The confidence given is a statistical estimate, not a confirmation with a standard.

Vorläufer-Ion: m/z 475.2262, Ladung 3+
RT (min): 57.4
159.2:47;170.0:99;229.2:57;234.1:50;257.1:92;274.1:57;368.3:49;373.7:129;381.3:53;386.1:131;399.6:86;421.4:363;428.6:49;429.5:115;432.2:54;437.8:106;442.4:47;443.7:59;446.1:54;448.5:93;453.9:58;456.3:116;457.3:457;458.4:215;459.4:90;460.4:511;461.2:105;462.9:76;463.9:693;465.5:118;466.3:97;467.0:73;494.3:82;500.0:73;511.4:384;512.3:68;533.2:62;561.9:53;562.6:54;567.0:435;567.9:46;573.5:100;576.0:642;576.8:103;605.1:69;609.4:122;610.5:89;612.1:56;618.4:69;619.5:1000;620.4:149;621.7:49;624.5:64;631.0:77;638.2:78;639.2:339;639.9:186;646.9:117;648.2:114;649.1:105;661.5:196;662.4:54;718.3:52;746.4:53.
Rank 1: WSEFQHDLFSK
Estimated probability: 99%
PTMs: none
Precursor mass error: -0.0 ppm
Backbone bonds with an ion: 10 of 10
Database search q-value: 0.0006
Neutral mass: 1422.657 Da
Stretches of unproven order: none
Marked peaks: 234.1 y2 | 381.3 y3 | 494.3 y4 | 609.4 y5 | 746.4 y6 | 373.7 y6²⁺ | 437.8 y7²⁺ | 511.4 y8²⁺ | 576.0 y9²⁺ | 619.5 y10²⁺ | 274.1 b2 | 639.2 b10²⁺

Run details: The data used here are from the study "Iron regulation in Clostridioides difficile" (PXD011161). The sample comes from Clostridioides difficile 050-P50-2011. The sample: material: cells (cytoplasmic proteome); genotype: wild type; treatment: low iron; dose: 0.2 µM iron; time: exponential growth phase; medium: Clostridium difficile minimal medium (CDMM). The enzyme used for digestion was trypsin. Mass spectrometer LTQ Orbitrap Elite, fragmentation CID. Fragment masses are of low resolution, good to about 0.5 m/z.